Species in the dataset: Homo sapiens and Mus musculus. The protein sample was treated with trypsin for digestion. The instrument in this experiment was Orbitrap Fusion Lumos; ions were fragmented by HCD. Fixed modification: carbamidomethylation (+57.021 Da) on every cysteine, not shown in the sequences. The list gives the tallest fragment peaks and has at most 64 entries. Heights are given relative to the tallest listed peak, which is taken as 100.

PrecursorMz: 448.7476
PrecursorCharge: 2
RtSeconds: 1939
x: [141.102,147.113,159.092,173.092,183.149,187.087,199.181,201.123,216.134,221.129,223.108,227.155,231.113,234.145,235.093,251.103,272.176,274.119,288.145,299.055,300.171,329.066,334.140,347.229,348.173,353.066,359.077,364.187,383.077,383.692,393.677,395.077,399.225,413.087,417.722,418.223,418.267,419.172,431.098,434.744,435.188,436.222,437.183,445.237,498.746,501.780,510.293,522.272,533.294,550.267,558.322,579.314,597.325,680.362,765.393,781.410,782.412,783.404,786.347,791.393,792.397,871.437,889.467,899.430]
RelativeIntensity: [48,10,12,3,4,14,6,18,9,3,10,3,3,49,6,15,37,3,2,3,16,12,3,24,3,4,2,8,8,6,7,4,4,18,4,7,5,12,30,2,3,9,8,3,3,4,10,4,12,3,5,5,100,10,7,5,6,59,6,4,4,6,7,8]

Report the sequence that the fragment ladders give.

The precursor ion (m/z 448.7476, charge 2+) has a neutral mass of 895.481 Da.

Starting from water plus a proton (19.018), the y series reads from the C-terminus:
y1 147.113: +128.095 = K
y2 234.145: +87.032 = S
y3 347.229: +113.084 = L/I
y4 510.293: +163.064 = Y
y5 597.325: +87.032 = S
y6 783.404: +186.079 = W
The gap from the last y ion to the whole peptide (MH+) is 113.08, which corresponds to L/I

With a proton (1.007) as the starting point, the b ladder from the N-terminus reads:
b2 300.171: +299.164 = tentatively L/I + W, order unknown
b4 550.267: +250.096 = tentatively S + Y, order unknown
Mass difference, last b ion to MH+ minus H2O: 328.21 = unidentified residues

The peptide assignment is LWSYISK, for which the calculated mass is 895.480 Da. The masses do not tell L from I, so that choice is not read from the ladders.

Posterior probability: 0.99
Ions assigned:
- 597.33: y5
- 783.40: y6
- 234.15: y2
- 272.18: a2
- 347.23: y3
- 201.12: internal IS
- 300.17: b2
- 251.10: internal SY
- 159.09: imm(W)
- 419.17: internal WSY-H2O
- 510.29: y4
- 147.11: y1
- 223.11: internal SY-CO
- 216.13: y2-H2O
- 364.19: internal SYI
- 437.18: internal WSY
- 765.39: y6-H2O
- 383.69: y6-NH3++
- 579.31: y5-H2O
- 522.27: a4
- 274.12: internal WS
- 550.27: b4